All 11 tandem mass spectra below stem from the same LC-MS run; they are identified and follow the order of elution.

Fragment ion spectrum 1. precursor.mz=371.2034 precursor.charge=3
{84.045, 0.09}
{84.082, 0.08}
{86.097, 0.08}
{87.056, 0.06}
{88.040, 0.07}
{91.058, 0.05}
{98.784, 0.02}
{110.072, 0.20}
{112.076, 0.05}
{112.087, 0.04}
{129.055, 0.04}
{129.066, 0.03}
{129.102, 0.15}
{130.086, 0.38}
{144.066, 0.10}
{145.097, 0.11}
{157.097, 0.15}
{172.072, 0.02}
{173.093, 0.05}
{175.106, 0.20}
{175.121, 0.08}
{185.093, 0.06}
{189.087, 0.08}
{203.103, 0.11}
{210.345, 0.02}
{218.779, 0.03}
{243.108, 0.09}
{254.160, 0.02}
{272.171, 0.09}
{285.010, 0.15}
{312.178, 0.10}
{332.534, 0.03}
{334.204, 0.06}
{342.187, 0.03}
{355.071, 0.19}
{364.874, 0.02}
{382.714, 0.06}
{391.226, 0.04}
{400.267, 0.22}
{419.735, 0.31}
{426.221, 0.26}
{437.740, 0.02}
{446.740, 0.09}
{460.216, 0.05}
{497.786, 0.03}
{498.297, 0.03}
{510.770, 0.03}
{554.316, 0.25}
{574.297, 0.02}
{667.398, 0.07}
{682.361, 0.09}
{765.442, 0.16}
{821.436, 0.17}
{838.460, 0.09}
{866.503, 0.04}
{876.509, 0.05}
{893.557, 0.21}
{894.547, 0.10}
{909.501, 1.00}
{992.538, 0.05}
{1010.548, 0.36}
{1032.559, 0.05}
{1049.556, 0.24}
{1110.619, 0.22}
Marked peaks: 84.082 -> immonium K-NH3; 86.097 -> immonium L/I; 87.056 -> immonium N; 110.072 -> immonium H; 112.087 -> immonium R-NH3; 129.066 -> internal AG; 145.097 -> internal TA-CO; 172.072 -> internal GN; 173.093 -> internal TA; 175.106 -> a2+; 175.121 -> y1+; 185.093 -> b2-H2O+; 203.103 -> b2+; 243.108 -> internal AGN; 312.178 -> y2+; 334.204 -> y5++; 382.714 -> y6-NH3++; 391.226 -> y6++; 419.735 -> y7++; 426.221 -> y3+; 446.740 -> y8-NH3++; 554.316 -> y4+; 667.398 -> y5+; 821.436 -> y7-NH3+; 838.460 -> y7+; 909.501 -> y8+; 992.538 -> y9-H2O+; 1010.548 -> y9+
Candidate: TTAGNLKNHR (near certain, 99%)

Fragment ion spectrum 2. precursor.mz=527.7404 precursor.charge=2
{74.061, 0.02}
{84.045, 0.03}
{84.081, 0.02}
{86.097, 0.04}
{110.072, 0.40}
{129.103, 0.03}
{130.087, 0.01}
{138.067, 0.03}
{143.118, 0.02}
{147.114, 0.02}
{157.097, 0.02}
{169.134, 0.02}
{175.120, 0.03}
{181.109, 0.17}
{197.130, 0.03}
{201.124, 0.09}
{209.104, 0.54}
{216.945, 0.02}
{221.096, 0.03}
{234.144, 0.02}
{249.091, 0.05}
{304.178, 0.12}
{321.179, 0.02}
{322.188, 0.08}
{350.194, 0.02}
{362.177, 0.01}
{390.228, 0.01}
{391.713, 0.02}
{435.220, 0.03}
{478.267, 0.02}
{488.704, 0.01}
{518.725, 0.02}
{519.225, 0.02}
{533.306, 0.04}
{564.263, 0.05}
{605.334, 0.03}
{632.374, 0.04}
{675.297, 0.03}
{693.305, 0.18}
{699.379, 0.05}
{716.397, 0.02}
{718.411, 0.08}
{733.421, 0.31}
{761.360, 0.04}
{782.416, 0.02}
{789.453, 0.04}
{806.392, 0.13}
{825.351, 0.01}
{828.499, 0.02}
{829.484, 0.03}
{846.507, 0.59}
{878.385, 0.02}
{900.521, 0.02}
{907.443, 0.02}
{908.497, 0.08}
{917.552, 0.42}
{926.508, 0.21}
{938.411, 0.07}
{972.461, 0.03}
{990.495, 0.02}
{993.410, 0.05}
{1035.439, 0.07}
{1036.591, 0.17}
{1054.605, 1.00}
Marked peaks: 74.061 -> immonium T; 84.045 -> immonium E-H2O; 84.081 -> immonium K-NH3; 86.097 -> immonium L/I; 129.103 -> y1-H2O+; 130.087 -> y1-NH3+; 147.114 -> y1+; 221.096 -> a2+; 234.144 -> y2+; 249.091 -> b2+; 321.179 -> y3+; 362.177 -> b3+; 435.220 -> y4+; 518.725 -> parent-H2O++; 519.225 -> parent-NH3++; 564.263 -> y5+; 675.297 -> y6-H2O+; 693.305 -> y6+; 806.392 -> y7+; 907.443 -> y8+
Candidate: M[+15.9949]TIEENSSK (very likely, 90%)
Probable co-eluting peptide: HAITVTREK, 2+, precursor 527.80. Ions: 209.104 -> b2+; 322.188 -> b3+; 533.306 -> y4+; 632.374 -> y5+; 733.421 -> y6+; 846.507 -> y7+; 908.497 -> b8+

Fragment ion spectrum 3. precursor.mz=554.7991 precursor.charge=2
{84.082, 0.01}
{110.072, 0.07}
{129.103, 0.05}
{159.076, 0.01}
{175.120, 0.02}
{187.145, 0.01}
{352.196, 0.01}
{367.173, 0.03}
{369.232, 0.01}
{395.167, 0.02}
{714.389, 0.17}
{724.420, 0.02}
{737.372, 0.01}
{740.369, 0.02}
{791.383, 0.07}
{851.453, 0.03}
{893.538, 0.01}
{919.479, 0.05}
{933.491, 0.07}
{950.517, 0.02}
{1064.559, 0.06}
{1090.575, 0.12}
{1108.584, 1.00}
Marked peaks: 159.076 -> b2+; 175.120 -> y1+; 352.196 -> y3-NH3+; 724.420 -> y6+; 740.369 -> b7+; 933.491 -> y8-NH3+; 950.517 -> y8+; 1108.584 -> parent+
Candidate: GTPERAQPPR (very likely, 90%)

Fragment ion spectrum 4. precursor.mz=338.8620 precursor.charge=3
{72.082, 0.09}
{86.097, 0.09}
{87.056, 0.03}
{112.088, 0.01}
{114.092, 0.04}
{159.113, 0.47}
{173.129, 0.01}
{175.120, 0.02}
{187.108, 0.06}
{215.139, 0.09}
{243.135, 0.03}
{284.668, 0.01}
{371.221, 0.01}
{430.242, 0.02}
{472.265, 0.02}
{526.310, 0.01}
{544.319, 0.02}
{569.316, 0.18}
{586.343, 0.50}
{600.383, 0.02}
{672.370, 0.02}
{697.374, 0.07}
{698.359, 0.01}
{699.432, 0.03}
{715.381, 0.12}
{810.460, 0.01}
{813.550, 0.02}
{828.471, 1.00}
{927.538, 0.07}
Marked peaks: 72.082 -> immonium V; 86.097 -> immonium L/I; 112.088 -> immonium R-NH3; 159.113 -> a2+; 175.120 -> y1+; 187.108 -> b2+; 215.139 -> internal LE-CO; 243.135 -> internal LE; 284.668 -> y5-H2O++; 472.265 -> y4-NH3+; 569.316 -> y5-NH3+; 586.343 -> y5+; 697.374 -> y6-H2O+; 698.359 -> y6-NH3+; 715.381 -> y6+; 810.460 -> y7-H2O+; 828.471 -> y7+; 927.538 -> y8+
Candidate: SVLEPTRGR (near certain, 99%)

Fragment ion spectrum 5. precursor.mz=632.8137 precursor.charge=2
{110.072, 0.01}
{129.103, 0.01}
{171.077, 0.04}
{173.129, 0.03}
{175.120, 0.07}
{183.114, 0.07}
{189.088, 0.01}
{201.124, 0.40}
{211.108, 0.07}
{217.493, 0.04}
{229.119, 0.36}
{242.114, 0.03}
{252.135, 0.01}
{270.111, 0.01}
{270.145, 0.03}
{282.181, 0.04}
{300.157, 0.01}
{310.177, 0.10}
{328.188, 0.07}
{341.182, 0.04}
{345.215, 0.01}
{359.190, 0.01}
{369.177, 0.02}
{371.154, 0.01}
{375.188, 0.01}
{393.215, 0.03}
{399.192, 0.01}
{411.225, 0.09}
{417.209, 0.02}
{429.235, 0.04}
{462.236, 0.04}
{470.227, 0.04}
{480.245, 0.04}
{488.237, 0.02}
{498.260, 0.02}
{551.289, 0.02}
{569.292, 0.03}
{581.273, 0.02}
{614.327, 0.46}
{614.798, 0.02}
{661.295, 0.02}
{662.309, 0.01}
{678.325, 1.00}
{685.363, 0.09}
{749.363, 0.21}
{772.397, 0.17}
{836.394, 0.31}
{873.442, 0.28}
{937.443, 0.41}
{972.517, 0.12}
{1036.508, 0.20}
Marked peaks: 171.077 -> internal TS-H2O; 175.120 -> y1+; 189.088 -> internal TS; 201.124 -> a2+; 211.108 -> b2-H2O+; 229.119 -> b2+; 310.177 -> b3-H2O+; 328.188 -> b3+; 375.188 -> y7++; 411.225 -> b4-H2O+; 429.235 -> b4+; 498.260 -> b5-H2O+; 569.292 -> b6-H2O+; 581.273 -> y5+; 614.327 -> y6-CH4SO+; 661.295 -> y6-NH3+; 678.325 -> y6+; 685.363 -> y7-CH4SO+; 749.363 -> y7+; 772.397 -> y8-CH4SO+; 836.394 -> y8+; 873.442 -> y9-CH4SO+; 937.443 -> y9+; 972.517 -> y10-CH4SO+; 1036.508 -> y10+
Candidate: EVVTSAPGTM[+15.9949]TR (near certain, 99%)

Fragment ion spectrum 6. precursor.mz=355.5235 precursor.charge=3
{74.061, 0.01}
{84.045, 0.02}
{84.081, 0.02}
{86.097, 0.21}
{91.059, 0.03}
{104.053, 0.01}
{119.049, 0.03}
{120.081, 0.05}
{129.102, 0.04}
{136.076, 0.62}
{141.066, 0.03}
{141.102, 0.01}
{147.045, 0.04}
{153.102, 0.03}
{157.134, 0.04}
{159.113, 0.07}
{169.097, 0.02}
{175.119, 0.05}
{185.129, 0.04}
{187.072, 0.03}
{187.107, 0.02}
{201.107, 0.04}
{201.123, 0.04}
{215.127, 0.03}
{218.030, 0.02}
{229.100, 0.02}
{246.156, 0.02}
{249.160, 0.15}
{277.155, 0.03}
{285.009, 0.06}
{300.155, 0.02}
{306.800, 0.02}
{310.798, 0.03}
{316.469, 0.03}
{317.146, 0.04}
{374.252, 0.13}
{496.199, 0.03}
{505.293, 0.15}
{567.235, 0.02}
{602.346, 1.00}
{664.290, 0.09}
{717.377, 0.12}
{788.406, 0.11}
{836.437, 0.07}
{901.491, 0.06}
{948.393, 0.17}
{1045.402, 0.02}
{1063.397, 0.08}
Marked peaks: 84.081 -> immonium K-NH3; 86.097 -> immonium L/I; 104.053 -> immonium M; 136.076 -> immonium Y; 157.134 -> internal LA-CO; 175.119 -> y1+; 185.129 -> internal LA; 187.072 -> internal AD; 201.107 -> internal PM-CO; 229.100 -> internal PM; 246.156 -> y2+; 249.160 -> a2+; 277.155 -> b2+; 300.155 -> internal LAD; 374.252 -> y3+; 505.293 -> y4+; 602.346 -> y5+; 717.377 -> y6+; 788.406 -> y7+; 901.491 -> y8+
Candidate: YLADPMKAR (near certain, 99%)

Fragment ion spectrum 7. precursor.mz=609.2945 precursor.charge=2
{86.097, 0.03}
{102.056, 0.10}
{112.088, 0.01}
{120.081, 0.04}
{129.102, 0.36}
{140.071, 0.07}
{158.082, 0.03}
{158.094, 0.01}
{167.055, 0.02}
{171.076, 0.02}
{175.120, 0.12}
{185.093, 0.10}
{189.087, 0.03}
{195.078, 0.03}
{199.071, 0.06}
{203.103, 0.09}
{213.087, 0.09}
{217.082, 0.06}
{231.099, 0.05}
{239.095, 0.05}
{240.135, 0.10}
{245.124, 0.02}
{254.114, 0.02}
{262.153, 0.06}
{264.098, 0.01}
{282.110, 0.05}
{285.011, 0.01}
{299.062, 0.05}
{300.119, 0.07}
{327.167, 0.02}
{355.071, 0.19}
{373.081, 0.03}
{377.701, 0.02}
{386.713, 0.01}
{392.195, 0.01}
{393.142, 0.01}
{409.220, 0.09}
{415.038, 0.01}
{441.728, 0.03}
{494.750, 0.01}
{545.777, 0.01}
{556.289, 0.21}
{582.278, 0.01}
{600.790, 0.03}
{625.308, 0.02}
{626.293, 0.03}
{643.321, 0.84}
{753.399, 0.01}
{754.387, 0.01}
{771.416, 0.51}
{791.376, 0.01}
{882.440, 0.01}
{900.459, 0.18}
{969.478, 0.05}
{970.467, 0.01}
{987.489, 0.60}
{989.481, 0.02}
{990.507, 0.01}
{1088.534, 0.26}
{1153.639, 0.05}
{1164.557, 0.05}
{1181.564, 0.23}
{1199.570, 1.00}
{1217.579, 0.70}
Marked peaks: 102.056 -> a1+; 112.088 -> immonium R-NH3; 120.081 -> immonium F; 158.094 -> y1-NH3+; 171.076 -> internal TS-H2O; 175.120 -> y1+; 189.087 -> internal TS; 199.071 -> internal SE-H2O; 203.103 -> a2+; 213.087 -> b2-H2O+; 217.082 -> internal SE; 231.099 -> b2+; 245.124 -> y2-NH3+; 262.153 -> y2+; 300.119 -> b3-H2O+; 377.701 -> y6-NH3++; 392.195 -> y3-NH3+; 409.220 -> y3+; 441.728 -> y7-H2O++; 556.289 -> y4+; 625.308 -> y5-H2O+; 626.293 -> y5-NH3+; 643.321 -> y5+; 753.399 -> y6-H2O+; 754.387 -> y6-NH3+; 771.416 -> y6+; 882.440 -> y7-H2O+; 900.459 -> y7+; 969.478 -> y8-H2O+; 970.467 -> y8-NH3+; 987.489 -> y8+; 1088.534 -> y9+; 1217.579 -> parent+
Candidate: ETSEKSFFSR (near certain, 99%)

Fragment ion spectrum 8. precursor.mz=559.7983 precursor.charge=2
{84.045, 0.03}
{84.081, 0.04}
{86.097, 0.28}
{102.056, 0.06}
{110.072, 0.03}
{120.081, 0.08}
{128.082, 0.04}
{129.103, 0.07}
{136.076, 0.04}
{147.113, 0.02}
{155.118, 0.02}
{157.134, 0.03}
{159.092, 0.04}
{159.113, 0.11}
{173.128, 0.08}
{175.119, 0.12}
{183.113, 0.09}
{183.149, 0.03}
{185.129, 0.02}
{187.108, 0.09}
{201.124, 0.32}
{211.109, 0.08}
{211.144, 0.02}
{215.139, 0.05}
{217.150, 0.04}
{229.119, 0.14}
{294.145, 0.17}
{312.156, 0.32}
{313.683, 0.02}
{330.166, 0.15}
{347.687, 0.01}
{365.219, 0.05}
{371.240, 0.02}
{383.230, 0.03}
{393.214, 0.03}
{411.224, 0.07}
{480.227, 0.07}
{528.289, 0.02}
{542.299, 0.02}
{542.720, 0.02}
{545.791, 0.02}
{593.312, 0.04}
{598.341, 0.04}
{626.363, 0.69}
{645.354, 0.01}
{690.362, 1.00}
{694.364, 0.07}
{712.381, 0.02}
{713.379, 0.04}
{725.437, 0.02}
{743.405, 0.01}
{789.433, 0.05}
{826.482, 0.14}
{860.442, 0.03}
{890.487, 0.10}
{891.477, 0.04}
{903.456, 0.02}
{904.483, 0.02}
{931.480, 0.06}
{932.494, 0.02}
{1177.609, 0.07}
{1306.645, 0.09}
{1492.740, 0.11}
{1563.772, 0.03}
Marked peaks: 84.045 -> immonium E-H2O; 86.097 -> immonium L/I; 102.056 -> a1+; 175.119 -> y1+; 183.149 -> internal PL-CO; 201.124 -> a2+; 211.109 -> b2-H2O+; 211.144 -> internal PL; 229.119 -> b2+; 312.156 -> b3-H2O+; 330.166 -> b3+; 411.224 -> b4-H2O+; 480.227 -> y4+; 593.312 -> y5+; 626.363 -> y6-CH4SO+; 690.362 -> y6+; 725.437 -> y7-CH4SO+; 789.433 -> y7+; 826.482 -> y8-CH4SO+; 890.487 -> y8+
Candidate: EVTVPLGTM[+15.9949]R (near certain, 99%)

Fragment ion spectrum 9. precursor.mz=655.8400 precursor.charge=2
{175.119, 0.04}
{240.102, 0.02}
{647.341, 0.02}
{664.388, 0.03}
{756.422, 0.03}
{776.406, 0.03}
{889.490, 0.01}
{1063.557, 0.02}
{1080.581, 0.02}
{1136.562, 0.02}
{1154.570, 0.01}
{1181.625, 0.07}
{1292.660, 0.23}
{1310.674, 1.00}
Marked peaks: 175.119 -> y1+; 664.388 -> y5+; 776.406 -> y6-NH3+; 889.490 -> y7-NH3+; 1063.557 -> y9-NH3+; 1080.581 -> y9+; 1136.562 -> b10+; 1181.625 -> y10+; 1310.674 -> parent+
Candidate: ETSSLESFVRR (very likely, 90%)

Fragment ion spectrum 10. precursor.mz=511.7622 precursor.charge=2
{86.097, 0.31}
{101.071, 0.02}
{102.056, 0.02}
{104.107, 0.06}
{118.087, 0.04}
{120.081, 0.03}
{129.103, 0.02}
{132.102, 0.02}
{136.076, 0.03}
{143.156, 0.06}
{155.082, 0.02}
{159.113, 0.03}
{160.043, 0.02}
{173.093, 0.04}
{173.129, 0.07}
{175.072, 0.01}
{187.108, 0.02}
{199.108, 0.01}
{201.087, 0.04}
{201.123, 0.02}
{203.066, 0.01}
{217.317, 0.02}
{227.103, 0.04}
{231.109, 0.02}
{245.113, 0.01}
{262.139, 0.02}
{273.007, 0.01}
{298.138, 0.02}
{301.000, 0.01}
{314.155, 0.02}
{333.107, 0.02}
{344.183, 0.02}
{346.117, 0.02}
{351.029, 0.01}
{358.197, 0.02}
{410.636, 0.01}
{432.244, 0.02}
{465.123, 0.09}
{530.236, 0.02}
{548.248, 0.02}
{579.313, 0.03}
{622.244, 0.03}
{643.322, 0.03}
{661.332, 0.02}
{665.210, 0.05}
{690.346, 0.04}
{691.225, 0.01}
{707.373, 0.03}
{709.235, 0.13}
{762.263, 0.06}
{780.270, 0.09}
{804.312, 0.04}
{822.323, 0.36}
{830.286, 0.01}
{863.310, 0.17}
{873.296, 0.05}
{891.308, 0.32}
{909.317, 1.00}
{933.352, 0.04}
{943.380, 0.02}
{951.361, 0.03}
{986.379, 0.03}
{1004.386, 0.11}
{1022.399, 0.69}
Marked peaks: 86.097 -> immonium L/I; 101.071 -> immonium Q; 120.081 -> immonium F; 129.103 -> y1-H2O+; 175.072 -> a2+; 203.066 -> b2+; 245.113 -> y2-NH3+; 262.139 -> y2+; 298.138 -> b3-H2O+; 344.183 -> y3-NH3+; 432.244 -> y4+; 579.313 -> y5+; 690.346 -> y6-NH3+; 707.373 -> y6+
Candidate: DSIQFAVDK (very likely, 90%)

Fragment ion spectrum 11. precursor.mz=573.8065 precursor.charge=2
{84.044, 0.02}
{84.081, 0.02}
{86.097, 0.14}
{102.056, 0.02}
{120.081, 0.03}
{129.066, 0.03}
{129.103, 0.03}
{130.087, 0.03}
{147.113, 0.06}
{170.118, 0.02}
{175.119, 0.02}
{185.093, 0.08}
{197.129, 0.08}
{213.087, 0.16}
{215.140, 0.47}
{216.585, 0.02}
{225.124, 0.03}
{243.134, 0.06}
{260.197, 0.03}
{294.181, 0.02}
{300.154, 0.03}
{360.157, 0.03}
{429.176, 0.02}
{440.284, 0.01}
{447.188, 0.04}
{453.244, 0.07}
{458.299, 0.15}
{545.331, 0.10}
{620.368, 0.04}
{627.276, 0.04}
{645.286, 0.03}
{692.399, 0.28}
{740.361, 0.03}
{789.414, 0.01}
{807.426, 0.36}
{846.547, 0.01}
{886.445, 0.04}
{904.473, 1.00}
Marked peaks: 84.044 -> immonium E-H2O; 84.081 -> immonium K-NH3; 86.097 -> immonium L/I; 102.056 -> a1+; 120.081 -> immonium F; 129.103 -> y1-H2O+; 130.087 -> y1-NH3+; 147.113 -> y1+; 185.093 -> internal SP; 213.087 -> internal PD; 215.140 -> a2+; 225.124 -> b2-H2O+; 243.134 -> b2+; 260.197 -> y2+; 360.157 -> internal PDF; 440.284 -> y4-H2O+; 447.188 -> internal PDFS; 458.299 -> y4+; 545.331 -> y5+; 645.286 -> internal PDFSPT; 692.399 -> y6+; 789.414 -> y7-H2O+; 807.426 -> y7+; 904.473 -> y8+
Candidate: EIPDFSPTIK (near certain, 99%)

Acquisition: The sample comes from Homo sapiens. The experiment did not involve protease digestion of the sample. The instrument was orbitrap.